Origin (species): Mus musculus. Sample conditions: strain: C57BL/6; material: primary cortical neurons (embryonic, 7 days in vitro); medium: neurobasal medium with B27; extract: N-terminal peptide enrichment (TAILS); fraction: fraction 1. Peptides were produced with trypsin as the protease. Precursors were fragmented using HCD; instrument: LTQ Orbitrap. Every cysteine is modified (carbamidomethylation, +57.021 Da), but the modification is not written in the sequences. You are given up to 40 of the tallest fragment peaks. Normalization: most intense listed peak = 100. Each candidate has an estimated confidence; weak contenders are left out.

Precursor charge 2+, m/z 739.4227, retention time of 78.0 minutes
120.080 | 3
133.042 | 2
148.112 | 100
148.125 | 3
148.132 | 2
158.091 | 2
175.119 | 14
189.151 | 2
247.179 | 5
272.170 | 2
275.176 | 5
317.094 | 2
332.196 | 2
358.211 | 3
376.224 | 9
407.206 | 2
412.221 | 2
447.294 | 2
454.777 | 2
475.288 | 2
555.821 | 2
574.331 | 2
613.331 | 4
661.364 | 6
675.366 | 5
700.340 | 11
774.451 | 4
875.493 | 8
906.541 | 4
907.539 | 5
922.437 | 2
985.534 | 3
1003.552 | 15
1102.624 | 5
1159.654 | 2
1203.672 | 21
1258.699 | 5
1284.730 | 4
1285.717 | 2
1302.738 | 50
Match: (me2)-FVTVQTISGTGALR
Reliability: fairly confident
PTMs: dimethylation on the N-terminus
Calculated monoisotopic mass: 1476.8300 Da
Error: +0.6 ppm
Matched intensity: 82%
Cleavages seen: 9 of 13
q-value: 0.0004
From protein: Aspartate aminotransferase, mitochondrial (Got2, P05202)
Residues whose order the peaks leave open: G9-L13
Marked peaks: 175.119 -> y1 | 574.331 -> y6 | 661.364 -> y7 | 774.451 -> y8 | 875.493 -> y9 | 1003.552 -> y10 | 1102.624 -> y11 | 1203.672 -> y12 | 1302.738 -> y13 | 275.176 -> b2 | 376.224 -> b3 | 475.288 -> b4 | 158.091 -> y1-NH3 | 985.534 -> y10-H2O | 1284.730 -> y13-H2O | 358.211 -> b3-H2O | 1285.717 -> b13-H2O | 148.112 -> a1 | 247.179 -> a2 | 447.294 -> a4 | 120.080 -> immonium F